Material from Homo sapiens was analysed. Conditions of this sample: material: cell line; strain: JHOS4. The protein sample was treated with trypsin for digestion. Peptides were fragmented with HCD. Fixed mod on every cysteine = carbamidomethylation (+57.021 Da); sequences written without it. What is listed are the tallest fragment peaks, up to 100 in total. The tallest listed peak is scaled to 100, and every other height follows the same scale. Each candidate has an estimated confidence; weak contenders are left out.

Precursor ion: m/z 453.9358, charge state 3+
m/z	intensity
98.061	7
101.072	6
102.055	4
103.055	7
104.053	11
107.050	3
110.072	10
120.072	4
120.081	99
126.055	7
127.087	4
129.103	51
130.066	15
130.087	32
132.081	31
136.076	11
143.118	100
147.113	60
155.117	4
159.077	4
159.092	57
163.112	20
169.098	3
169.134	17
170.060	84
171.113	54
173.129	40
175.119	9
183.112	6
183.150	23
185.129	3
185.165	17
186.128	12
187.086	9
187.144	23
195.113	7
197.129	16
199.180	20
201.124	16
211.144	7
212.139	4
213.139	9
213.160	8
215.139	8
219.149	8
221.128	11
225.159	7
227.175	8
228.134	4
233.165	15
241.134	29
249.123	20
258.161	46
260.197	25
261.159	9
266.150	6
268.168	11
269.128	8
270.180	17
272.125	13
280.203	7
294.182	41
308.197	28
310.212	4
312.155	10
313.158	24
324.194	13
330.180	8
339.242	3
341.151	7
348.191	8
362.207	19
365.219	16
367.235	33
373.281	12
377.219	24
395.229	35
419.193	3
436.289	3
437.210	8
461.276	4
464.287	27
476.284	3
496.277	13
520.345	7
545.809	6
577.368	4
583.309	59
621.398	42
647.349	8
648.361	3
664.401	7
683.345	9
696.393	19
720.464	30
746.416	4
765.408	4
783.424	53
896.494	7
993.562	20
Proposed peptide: AVVPPISLSTTFK [very strong, 99%]
Modified residues: none | Elemental formula: C64H106N14O18 | Mass error: +3.4 ppm | Explained intensity: 44% | Species: Homo sapiens | Observed mass: 1358.786 Da | Order not fixed by the main ion series: A1-V2
Labelled peaks:
* 120.081 = F immonium
* 129.103 = y(1)-H2O
* 130.087 = y(1)-NH3
* 143.118 = a(2)
* 147.113 = y(1)
* 171.113 = b(2)
* 270.180 = b(3)
* 294.182 = y(2)
* 308.197 = int. PPI
* 367.235 = b(4)
* 377.219 = y(3)-H2O
* 395.229 = y(3)
* 436.289 = a(5)
* 464.287 = b(5)
* 496.277 = y(4)
* 545.809 = y(10)^2+
* 577.368 = b(6)
* 583.309 = y(5)
* 664.401 = b(7)
* 696.393 = y(6)
* 765.408 = y(7)-H2O
* 783.424 = y(7)
* 993.562 = y(9)